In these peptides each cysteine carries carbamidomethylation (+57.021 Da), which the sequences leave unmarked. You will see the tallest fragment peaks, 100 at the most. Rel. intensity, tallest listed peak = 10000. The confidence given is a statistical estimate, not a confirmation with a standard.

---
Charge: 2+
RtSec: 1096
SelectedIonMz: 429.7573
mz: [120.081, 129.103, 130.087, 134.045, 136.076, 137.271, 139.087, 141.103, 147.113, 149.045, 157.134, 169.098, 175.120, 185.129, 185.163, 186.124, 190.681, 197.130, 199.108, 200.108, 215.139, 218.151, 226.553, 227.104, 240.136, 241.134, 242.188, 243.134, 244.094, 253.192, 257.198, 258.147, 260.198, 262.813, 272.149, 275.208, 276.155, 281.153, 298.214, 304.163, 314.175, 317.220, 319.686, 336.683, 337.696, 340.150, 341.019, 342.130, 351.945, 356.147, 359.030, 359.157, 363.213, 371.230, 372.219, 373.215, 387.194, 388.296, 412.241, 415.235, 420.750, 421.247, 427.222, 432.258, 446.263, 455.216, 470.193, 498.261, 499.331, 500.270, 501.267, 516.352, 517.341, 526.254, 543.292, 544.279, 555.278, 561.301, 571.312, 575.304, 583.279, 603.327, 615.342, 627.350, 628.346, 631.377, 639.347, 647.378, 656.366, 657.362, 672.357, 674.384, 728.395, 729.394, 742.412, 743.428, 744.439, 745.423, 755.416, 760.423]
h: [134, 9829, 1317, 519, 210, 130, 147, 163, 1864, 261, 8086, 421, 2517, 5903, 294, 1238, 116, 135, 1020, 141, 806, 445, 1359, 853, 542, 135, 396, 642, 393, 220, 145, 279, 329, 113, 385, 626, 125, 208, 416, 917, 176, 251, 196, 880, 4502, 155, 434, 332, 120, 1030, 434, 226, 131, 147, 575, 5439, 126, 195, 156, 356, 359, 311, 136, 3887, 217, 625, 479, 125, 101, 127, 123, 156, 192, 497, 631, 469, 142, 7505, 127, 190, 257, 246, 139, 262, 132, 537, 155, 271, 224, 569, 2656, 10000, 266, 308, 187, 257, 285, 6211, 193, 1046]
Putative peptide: LALEKER
P(correct): 99%
Lower-ranked matches: none
Monoisotopic mass: 857.4971 Da; Error: +3.5 ppm; Share of listed intensity explained: 61%; Backbone bonds with an ion: 6 of 6; Neutral mass: 857.500 Da; Residues whose order the peaks leave open: none
Fragment assignments:
a2: 157.134
y1: 175.120
b2: 185.129
int. LE-28: 215.139
int. EK-18: 240.136
int. LE: 243.134
int. EK: 258.147
y4-18^2+: 272.149
y4^2+: 281.153
b3: 298.214
y2: 304.163
y5^2+: 337.696
int. LEK: 371.230
y6^2+: 373.215
y3-17: 415.235
prec-18^2+: 420.750
prec-17^2+: 421.247
y3: 432.258
int. LEKE: 500.270
y4-18: 543.292
y4-17: 544.279
y4: 561.301
y5-17: 657.362
y5: 674.384
y6-17: 728.395
y6: 745.423

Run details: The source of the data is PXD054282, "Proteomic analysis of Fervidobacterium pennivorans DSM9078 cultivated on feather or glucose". organism=Fervidobacterium pennivorans DSM 9078. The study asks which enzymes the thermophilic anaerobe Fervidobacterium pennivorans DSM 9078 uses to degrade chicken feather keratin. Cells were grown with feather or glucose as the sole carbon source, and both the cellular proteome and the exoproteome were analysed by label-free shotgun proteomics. Proteins were cut into peptides with trypsin. What were the spectra measured on? Orbitrap Exploris 480.